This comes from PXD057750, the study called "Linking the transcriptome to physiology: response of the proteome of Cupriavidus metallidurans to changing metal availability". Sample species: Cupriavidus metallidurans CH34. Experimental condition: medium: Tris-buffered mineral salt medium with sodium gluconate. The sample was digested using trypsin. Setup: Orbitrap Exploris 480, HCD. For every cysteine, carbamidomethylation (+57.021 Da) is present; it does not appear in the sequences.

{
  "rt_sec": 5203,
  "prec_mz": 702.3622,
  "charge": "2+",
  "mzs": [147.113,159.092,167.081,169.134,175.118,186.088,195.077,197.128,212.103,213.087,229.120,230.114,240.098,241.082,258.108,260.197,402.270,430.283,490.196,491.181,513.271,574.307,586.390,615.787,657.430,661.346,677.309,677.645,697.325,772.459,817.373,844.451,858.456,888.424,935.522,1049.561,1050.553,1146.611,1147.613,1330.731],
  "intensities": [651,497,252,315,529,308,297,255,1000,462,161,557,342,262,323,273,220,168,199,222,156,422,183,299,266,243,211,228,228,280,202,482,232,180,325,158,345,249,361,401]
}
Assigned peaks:
ion	m/z
y(1)	147.113
a(2)	230.114
b(2)-H2O	240.098
y(9)	935.522
b(2)	258.108
y(8)	772.459
y(2)	260.197
y(7)	657.430
b(2)-NH3	241.082
y(11)	1146.611
y(4)	402.270
int PNYD	490.196
y(6)	586.390
y(10)	1049.561
Candidate: QEPNYDAALAALK (firm)
Formula: C62H98N16O21 | Error: +0.4 ppm | Measured neutral mass: 1402.710 Da | Residues whose order the peaks leave open: Q1-E2, A8-L9